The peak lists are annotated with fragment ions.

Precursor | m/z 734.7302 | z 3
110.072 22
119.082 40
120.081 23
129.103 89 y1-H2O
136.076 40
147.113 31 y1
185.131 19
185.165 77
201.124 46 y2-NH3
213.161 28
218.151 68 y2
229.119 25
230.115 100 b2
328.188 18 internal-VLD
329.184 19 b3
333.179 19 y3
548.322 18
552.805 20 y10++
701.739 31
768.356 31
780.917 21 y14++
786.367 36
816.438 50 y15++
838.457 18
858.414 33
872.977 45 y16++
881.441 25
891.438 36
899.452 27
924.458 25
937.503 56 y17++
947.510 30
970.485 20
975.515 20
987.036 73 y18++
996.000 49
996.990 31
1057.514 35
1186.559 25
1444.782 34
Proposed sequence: TQVELAEVLDIRQSSISDAK
Probability: 0.90
Modified residues: none; Molecular formula: C93H160N26O35; Bond coverage: 9 of 19; Protein match: DNA-binding protein, putative (DVU_0682, Q72E96); Residues: 49-68; Residues whose order the peaks leave open: T1-Q2, E7-D10, I11-S17
Likely co-fragmented peptide: EVGGKDEAIVVISRDTSSGTYESWQHFVMKDAK, charge 5, m/z 734.77; its peaks: 229.119 [b2]; 786.367 [b8]; 838.457 [y7]; 899.452 [b9]; 975.515 [y8]

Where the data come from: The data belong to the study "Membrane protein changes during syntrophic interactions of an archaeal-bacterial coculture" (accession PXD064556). Organisms in this study: Nitratidesulfovibrio vulgaris str. Hildenborough and Methanococcus maripaludis S2. The sample: material: whole cells; medium: CCMA medium, anaerobic, 37 °C; time: stationary phase. Peptides were generated by digestion with trypsin. The spectra come from Orbitrap Exploris 480, and fragmentation was by HCD.